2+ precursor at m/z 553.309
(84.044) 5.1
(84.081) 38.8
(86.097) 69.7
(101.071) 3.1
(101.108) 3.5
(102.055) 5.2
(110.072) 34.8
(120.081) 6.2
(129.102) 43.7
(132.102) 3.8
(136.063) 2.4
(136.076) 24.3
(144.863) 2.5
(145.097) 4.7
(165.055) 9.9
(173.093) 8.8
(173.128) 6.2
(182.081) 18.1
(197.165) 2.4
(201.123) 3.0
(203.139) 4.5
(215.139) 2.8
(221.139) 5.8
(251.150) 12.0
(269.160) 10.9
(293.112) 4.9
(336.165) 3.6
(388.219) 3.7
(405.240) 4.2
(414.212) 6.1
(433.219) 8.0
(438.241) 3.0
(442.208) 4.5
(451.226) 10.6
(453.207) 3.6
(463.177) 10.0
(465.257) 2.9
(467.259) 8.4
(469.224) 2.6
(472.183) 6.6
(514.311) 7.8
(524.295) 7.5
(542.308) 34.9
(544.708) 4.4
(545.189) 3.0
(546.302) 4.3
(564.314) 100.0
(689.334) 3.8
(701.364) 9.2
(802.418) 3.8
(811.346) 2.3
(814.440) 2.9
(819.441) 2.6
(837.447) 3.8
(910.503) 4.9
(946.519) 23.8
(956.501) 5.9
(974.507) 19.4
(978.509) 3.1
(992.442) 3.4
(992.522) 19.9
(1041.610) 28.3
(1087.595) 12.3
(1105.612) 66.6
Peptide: KYLHPPTHL
Match confidence: near certain
Chemical formula: C53H80N14O12; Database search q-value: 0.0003; Protein: Muscleblind-like protein 2 (MBNL2, Q5VZF2); Protein positions: 67-75; Order not fixed by the main ion series: K1-L3, P6-T7
Ions assigned:
y1 +L 132.10
y2 +H 269.16
y4 +PT 467.26
y5 +P 564.31
y6 +H 701.36
b4 542.31
b7 +PPT 837.45
b8 +H 974.51
y2-H2O 251.15
y5-H2O 546.30
b3-NH3 388.22
b4-H2O 524.30
b7-H2O 819.44
b8-H2O 956.50
a1 101.11
a4 514.31
a8 946.52
precursor 1105.61
int PTH 336.17
int YLH 414.21
int HPPT 433.22
Imm-K-NH3 84.08
Imm-L/I 86.10
Imm-H 110.07
Imm-Y 136.08

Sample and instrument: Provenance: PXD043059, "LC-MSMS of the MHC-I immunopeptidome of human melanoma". Taxon: Homo sapiens. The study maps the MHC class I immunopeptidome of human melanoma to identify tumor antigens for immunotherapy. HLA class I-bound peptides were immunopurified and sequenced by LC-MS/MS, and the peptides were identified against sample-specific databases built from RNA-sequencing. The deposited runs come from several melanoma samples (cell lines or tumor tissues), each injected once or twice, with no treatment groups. The sample: extract: MHC class I immunoprecipitated peptides. These peptides were analyzed without prior protease digestion. The instrument used was orbitrap.